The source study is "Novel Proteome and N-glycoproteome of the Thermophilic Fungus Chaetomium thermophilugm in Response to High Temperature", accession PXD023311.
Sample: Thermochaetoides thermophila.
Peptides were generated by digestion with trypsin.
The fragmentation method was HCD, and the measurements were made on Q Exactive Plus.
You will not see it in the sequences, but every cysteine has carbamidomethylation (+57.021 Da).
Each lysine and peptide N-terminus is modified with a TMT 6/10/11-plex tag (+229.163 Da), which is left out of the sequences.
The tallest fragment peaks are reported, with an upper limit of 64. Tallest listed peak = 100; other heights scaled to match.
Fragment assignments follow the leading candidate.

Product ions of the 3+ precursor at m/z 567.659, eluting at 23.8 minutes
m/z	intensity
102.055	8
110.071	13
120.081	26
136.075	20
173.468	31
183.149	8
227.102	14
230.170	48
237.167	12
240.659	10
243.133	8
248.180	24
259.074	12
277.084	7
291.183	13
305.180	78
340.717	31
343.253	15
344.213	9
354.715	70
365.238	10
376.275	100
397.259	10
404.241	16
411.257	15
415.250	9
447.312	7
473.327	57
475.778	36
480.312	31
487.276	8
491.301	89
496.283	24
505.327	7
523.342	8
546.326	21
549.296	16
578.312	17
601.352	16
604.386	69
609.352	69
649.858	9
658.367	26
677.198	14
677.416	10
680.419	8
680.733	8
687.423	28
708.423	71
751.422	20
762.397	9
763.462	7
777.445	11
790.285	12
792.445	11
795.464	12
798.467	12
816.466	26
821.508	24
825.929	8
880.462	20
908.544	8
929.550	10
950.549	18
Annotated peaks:
mz,ion
102.06,imm(E)
110.07,imm(H)
230.17,whole tag
240.66,b2(2+)
243.13,internal IE
259.07,internal EM(+15.99)-18
277.08,internal EM(+15.99)
305.18,b3(2+)
343.25,b1
354.72,b4(2+)
376.28,y1
411.26,b5(2+)
475.78,b6(2+)
480.31,b2
491.30,y2
546.33,precursor-64(3+)
549.30,b7(2+)
604.39,y3
609.35,b3
687.42,y4-64
708.42,b4
751.42,y4
816.47,y5-64
821.51,b5
880.46,y5
929.55,y6-64
950.55,b6
Proposed sequence: IHEVIEM(+15.99)LDK
Estimated confidence: 99%
Modifications: oxidation on M7
Backbone bonds with an ion: 9 of 9
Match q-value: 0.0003
Protein: MEMO1 family protein (CTHT_0048080, G0SAX0)
Position in protein: 246-255
Organism: Chaetomium thermophilum
Measured neutral mass: 1699.955 Da